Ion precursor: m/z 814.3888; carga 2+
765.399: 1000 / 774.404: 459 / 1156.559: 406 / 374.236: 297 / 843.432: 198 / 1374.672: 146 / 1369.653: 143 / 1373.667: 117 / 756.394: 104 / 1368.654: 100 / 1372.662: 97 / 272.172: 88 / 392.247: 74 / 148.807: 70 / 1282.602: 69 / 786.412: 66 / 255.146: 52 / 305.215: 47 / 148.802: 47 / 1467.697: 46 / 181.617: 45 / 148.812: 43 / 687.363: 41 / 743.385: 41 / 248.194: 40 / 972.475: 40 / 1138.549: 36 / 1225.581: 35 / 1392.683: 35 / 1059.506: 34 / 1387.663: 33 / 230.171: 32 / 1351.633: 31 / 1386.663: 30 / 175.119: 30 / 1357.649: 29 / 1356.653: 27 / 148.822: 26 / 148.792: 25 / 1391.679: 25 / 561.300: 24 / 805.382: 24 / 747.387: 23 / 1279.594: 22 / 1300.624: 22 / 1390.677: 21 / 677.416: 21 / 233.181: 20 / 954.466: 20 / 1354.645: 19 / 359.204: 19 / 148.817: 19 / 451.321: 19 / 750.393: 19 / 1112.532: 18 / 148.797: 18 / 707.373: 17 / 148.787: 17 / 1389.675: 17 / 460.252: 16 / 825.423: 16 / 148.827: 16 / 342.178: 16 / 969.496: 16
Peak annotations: 175.119 y1 | 272.172 y2 | 359.204 y3 | 460.252 y4 | 561.300 y5 | 786.412 y8 | 843.432 y9 | 972.475 y10 | 1059.506 y11 | 1156.559 y12 | 255.146 y2-NH3 | 342.178 y3-NH3 | 825.423 y9-H2O | 954.466 y10-H2O | 1138.549 y12-H2O | 687.363 b4-H3PO4 | 969.496 b8-H3PO4 | 765.399 parent-H3PO4^2+ | 805.382 parent-H2O^2+ | 305.215 intact tag
Best hit: [TMTpro]-S[Phospho]PSEGPGATTSPR
Conf.: 99%
PTMs: a TMTpro tag on the N-terminus and phosphorylation on S1 | Chemical formula: C58[13C]7H108N17[15N]2O27P | Calculated mass: 1626.7575 Da | Mass error: +3.4 ppm | Intensity explained: 46% | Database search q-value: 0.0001 | Source protein: Adenomatous polyposis coli protein (Apc, Q61315) | Organism: Mus musculus | Observed mass: 1626.763 Da

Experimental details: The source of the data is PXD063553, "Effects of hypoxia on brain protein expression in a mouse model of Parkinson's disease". Species sampled: Mus musculus. The sample: strain: C57BL/6J; material: substantia nigra; extract: phosphopeptide enrichment (Fe-NTA); method: TMTpro multiplex, Orbitrap LC-MS/MS; mixed conditions: alpha-synuclein monomer or preformed fibril injection, normoxia (21% oxygen) or hypoxia (11% oxygen). Protein digestion was performed with trypsin. MS2 fragmentation method: HCD.